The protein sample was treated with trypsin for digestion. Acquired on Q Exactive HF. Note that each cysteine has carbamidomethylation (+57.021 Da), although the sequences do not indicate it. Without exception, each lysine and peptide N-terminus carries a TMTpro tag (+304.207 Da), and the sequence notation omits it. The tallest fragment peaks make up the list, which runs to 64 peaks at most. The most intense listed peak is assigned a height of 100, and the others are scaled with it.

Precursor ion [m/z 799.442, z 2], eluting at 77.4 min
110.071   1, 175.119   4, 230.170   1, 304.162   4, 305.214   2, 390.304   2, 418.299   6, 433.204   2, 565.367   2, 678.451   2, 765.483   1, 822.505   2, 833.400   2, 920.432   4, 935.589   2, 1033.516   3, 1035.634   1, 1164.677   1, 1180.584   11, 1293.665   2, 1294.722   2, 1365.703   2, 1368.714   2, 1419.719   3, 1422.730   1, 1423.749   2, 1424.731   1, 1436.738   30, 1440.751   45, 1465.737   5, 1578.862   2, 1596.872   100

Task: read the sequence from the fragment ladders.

The precursor's neutral mass is 1596.869 Da, given m/z 799.442 and charge 2+.

y ladder from the C-terminus, baseline water + proton = 19.018:
y1 175.119: +156.101 = R
y2 304.162: +129.043 = E
y3 433.204: +129.042 = E
y 833.400: +400.196 = a gap that this step does not resolve
y 920.432: +87.032 = S
y 1033.516: +113.084 = L/I
y 1180.584: +147.068 = F
Delta (MH+ - last y): 417.29 = L/I with the terminal +304.21

b ions: N-terminus first, starting mass one proton (1.007):
b1 418.299: +417.292 = L/I with the terminal +304.21
b2 565.367: +147.068 = F
b3 678.451: +113.084 = L/I
b4 765.483: +87.032 = S
b5 822.505: +57.022 = G
b6 935.589: +113.084 = L/I
b 1294.722: +359.133 = a gap that this step does not resolve
Difference between MH+ less water and the last b ion: 285.14 = possibly E + R, or V + W

Across the two ladders, b 935.589 to the complement of y 433.204: 230.09 = possibly E + T, or M + V

Putting the steps together: LFLSGL<230.09>EER. This is not a full sequence. L stands for leucine or isoleucine, which have the same mass.

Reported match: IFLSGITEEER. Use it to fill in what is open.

Gap 230.09 -> TE (230.090)
Whole peptide: calculated 1596.868 Da, measured 1596.869.

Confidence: 0.99
What each peak is:
175.119	y1
304.162	y2
305.214	cleaved tag
390.304	a1
418.299	b1
433.204	y3
565.367	b2
678.451	b3
765.483	b4
822.505	b5
833.400	y7
920.432	y8
935.589	b6
1033.516	y9
1180.584	y10
1294.722	b9